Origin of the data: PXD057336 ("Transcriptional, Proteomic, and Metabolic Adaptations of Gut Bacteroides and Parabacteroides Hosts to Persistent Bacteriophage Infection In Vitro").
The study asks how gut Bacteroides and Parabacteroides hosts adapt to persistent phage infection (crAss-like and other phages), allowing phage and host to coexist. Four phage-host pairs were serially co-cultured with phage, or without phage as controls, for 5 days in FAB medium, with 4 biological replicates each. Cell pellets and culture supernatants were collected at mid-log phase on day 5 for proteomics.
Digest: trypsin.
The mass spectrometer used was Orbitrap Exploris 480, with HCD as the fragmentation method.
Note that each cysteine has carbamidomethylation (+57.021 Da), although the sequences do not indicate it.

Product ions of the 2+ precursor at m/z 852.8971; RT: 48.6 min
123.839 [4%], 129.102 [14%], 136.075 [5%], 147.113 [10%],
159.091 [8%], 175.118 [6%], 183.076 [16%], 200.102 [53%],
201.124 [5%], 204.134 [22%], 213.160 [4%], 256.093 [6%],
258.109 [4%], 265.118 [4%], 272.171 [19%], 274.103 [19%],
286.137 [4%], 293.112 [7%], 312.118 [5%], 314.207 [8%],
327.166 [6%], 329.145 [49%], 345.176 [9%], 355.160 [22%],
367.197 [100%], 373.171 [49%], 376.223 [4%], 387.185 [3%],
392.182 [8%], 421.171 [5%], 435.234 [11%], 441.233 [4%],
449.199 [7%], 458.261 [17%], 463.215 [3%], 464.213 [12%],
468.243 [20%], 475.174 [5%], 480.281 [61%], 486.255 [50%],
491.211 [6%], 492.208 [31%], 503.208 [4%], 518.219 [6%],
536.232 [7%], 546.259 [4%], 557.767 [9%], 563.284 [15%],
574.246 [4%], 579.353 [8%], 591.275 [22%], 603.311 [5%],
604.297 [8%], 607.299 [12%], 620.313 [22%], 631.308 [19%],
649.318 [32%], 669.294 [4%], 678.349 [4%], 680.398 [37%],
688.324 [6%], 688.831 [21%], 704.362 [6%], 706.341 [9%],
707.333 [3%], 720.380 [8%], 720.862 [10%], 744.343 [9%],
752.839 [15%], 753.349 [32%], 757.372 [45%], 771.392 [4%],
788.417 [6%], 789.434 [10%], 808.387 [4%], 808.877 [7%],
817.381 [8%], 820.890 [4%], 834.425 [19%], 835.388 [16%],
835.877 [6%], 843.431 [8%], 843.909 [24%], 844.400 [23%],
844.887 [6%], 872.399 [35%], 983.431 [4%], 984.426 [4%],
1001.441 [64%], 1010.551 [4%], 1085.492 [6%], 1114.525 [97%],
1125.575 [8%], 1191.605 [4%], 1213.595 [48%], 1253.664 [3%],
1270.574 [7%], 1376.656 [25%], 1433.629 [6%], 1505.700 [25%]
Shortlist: {"AQEYVIEDHGQYPR": "99%"}
Modifications: none
Elemental formula: C75H109N21O25
Monoisotopic mass: 1703.7903 Da
Mass error: -6.3 ppm
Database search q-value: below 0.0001
Residues whose order the peaks leave open: G10-Q11
Fragment ions: [(136.075, "immonium Y"), (175.118, "y1"), (183.076, "b2-17"), (200.102, "b2"), (213.160, "internal VI"), (258.109, "internal QE"), (265.118, "internal EY-28"), (272.171, "y2"), (293.112, "internal EY"), (312.118, "b3-17"), (329.145, "b3"), (376.223, "internal YVI"), (392.182, "internal EYV"), (421.171, "internal QEY"), (435.234, "y3"), (464.213, "a4"), (492.208, "b4"), (557.767, "y9^2+"), (563.284, "a5"), (574.246, "b5-17"), (591.275, "b5"), (607.299, "y10^2+"), (620.313, "y5"), (688.831, "y11^2+"), (704.362, "b6"), (744.343, "y12-18^2+"), (753.349, "y12^2+"), (757.372, "y6"), (817.381, "y13^2+"), (872.399, "y7"), (983.431, "y8-18"), (984.426, "y8-18 isotope"), (1001.441, "y8"), (1085.492, "b9"), (1114.525, "y9"), (1213.595, "y10"), (1270.574, "b11"), (1376.656, "y11"), (1433.629, "b12"), (1505.700, "y12")]